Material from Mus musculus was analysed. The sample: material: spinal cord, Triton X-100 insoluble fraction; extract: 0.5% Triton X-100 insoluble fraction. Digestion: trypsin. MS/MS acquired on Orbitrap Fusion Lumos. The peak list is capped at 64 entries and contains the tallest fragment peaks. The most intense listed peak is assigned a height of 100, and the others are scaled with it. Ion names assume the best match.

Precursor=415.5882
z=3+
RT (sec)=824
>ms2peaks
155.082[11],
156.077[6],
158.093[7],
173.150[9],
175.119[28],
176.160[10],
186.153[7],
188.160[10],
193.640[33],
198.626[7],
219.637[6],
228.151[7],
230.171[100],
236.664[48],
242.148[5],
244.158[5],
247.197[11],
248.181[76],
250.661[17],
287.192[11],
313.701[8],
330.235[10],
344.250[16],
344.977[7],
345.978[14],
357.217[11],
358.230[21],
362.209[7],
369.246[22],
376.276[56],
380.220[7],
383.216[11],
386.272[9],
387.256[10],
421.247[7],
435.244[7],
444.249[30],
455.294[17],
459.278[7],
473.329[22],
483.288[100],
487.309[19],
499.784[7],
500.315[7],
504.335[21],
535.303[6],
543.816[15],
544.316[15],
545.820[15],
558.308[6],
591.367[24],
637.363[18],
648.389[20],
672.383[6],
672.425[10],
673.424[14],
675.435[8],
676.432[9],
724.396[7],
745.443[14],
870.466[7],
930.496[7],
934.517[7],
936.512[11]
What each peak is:
ion	m/z
b1^2	193.64
cleaved tag	230.17
b2-17^2	242.15
y2-17^2	244.16
b2^2	250.66
b5-18^2	362.21
y1	376.28
b1	386.27
b6^2	435.24
b2-17	483.29
y2-17	487.31
b2	500.32
y2	504.34
y3	591.37
b4-17	637.36
y4	648.39
b5-17	724.40
y5	745.44
Peptide call: (+229.16)-RNPGSQK(+229.16), probability 99%
Modifications: a TMT 6/10/11-plex tag on the N-terminus and a TMT 6/10/11-plex tag on K7
Chemical formula: C47[13C]8H95N15[15N]2O15
Intensity explained: 43%
Source protein: Phosphorylase b kinase regulatory subunit beta (Phkb, Q7TSH2)
Protein's organism: Mus musculus
Observed mass: 1243.743 Da